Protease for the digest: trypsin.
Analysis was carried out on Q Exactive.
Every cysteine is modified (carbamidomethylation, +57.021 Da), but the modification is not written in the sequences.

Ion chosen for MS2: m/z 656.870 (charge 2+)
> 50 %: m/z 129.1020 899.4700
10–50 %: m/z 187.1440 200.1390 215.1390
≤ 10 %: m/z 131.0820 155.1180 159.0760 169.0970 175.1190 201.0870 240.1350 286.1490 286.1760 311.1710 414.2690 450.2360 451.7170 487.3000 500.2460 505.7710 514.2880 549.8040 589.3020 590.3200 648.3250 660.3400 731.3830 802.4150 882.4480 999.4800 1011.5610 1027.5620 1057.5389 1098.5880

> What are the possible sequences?
TIAKPAAAASAGQR
Certainty: confident

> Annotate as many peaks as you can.
y1 +R: 175.1190
y6: 589.3020
y7 +A: 660.3400
y8 +A: 731.3830
y9 +A: 802.4150
y10 +P: 899.4700
y10^2: 450.2360
y11 +K: 1027.5620
y11^2: 514.2880
y12 +A: 1098.5880
y12^2: 549.8040
b2 +TI: 215.1390
b3 +A: 286.1760
b4 +K: 414.2690
y2-NH3: 286.1490
y10-NH3: 882.4480
y11-NH3^2: 505.7710
a2: 187.1440
internal AS-CO: 131.0820
internal AS: 159.0760
internal PA: 169.0970
internal AK: 200.1390
internal PAA: 240.1350
internal PAAA: 311.1710

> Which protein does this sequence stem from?
Hemin uptake hemP family protein (C7S16_5180, A0AAW9CR28, Burkholderia thailandensis), residues 10 to 23.